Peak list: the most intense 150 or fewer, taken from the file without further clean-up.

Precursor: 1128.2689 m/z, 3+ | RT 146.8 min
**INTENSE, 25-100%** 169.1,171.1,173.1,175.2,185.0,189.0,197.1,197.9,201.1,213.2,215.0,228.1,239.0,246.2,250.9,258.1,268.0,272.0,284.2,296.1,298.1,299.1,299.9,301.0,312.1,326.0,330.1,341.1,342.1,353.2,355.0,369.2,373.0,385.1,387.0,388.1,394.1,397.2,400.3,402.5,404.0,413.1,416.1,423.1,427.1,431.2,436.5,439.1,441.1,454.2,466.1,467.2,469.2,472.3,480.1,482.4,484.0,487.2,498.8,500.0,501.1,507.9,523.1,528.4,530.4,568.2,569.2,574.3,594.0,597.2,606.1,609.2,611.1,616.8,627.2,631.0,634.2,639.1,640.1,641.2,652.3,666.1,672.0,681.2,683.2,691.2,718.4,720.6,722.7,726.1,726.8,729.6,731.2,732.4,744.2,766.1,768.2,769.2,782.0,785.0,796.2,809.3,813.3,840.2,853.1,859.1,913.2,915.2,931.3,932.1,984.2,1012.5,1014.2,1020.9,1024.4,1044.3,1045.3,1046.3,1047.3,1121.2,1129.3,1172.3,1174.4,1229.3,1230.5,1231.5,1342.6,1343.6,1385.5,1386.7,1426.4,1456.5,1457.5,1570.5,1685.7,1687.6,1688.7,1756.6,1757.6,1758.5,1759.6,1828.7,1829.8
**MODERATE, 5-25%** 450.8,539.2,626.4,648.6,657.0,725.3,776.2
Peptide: VASSALSTLTVLTDPVAADDLLGKLYEAEYTR
Estimated confidence: good, 90%
Bonds covered: 16 of 31
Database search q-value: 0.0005
From protein: Conserved structural protein (ORF84, F1D1A6)
Location: 234-265
Measured neutral mass: 3381.785 Da
Peak labels:
m/z 171.1: b2+
m/z 175.2: y1+
m/z 258.1: b3+
m/z 416.1: b5+
m/z 439.1: y3+
m/z 568.2: y4+
m/z 639.1: y5+
m/z 640.1: y5+ M+1
m/z 768.2: y6+
m/z 931.3: y7+ or b10+
m/z 1012.5: y18++ or b11-H2O+
m/z 1020.9: b21++
m/z 1044.3: y8+
m/z 1172.3: y9+
m/z 1229.3: y10+
m/z 1230.5: y10+ M+1
m/z 1342.6: y11+
m/z 1343.6: y11+ M+1
m/z 1456.5: b15+
m/z 1457.5: b15+ M+1
m/z 1570.5: y13+
m/z 1685.7: y14+
m/z 1756.6: y15+
m/z 1757.6: y15+ M+1

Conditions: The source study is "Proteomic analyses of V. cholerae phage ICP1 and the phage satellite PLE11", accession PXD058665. The study covers Vibrio cholerae O1 biovar El Tor str. N16961 and Vibrio phage ICP1_2006_E. The sample: strain: ICP1_2006_Dha_E deltaCRISPR deltacas2-3; material: purified ICP1 virions; genotype: PLE-negative host; treatment: infection with ICP1_2006_Dha_E deltaCRISPR deltacas2-3 at MOI 2.5. Proteins were digested with trypsin. The measurements used Orbitrap Fusion Lumos as the mass spectrometer and HCD for fragmentation. Fragment masses are of low resolution, good to about 0.5 m/z.